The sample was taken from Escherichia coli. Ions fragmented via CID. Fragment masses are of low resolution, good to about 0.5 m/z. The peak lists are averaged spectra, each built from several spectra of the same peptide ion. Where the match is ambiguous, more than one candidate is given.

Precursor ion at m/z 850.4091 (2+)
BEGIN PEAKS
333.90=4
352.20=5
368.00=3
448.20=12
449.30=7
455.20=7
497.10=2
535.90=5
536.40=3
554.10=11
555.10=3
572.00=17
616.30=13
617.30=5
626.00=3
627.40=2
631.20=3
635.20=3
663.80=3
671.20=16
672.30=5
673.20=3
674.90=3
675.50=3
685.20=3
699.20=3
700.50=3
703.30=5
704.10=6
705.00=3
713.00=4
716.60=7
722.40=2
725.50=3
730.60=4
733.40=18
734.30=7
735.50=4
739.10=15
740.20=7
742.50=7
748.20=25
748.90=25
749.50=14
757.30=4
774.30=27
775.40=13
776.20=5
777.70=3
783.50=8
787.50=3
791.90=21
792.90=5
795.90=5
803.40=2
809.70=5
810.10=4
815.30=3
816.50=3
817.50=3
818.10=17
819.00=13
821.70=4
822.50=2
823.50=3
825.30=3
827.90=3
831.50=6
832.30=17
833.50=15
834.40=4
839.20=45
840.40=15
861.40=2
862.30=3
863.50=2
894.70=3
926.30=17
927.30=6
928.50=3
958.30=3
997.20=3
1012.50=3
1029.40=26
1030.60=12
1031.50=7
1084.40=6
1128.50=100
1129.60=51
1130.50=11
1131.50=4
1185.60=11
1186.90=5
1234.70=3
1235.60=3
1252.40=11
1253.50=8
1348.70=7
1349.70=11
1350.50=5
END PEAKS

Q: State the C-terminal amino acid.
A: Residue: valine (V).

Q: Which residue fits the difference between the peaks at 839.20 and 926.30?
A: The two peaks differ by 87.10; this matches serine (S), residue mass 87.03.

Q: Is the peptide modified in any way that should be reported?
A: Yes. The peptide carries the following: oxidation on M15.

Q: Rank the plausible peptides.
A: YAGRPASASPAVGYM(ox)SV (confidence 99%)

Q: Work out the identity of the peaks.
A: 1128.50 (b12+); 1129.60 (b12+ M+1); 839.20 (y8+); 774.30 (b8+); 1029.40 (b11+); 791.90 (b16++); 733.40 (y15++); 926.30 (y9+); 572.00 (y5+); 671.20 (y6+); 775.40 (b8+ M+1); 616.30 (b6+); 448.20 (b4+); 1030.60 (b11+ M+1); 1252.40 (y13+); 1185.60 (b13+); 554.10 (y5-H2O+); 1253.50 (y13+ M+1); 1348.70 (b14+); 1084.40 (y11+); 927.30 (y9+ M+1); 672.30 (y6+ M+1); 703.30 (b7+); 352.20 (y3+); 617.30 (b6+ M+1); 757.30 (b8-NH3+); 685.20 (b7-H2O+); 958.30 (b10+); 861.40 (b9+); 497.10 (y4-H2O+)

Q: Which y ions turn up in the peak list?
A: y3, y5, y6, y8, y9, y11, y13 and y15.

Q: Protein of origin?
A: 2-oxoglutarate dehydrogenase E1 component (sucA, P0AFG3), residues 901 to 917.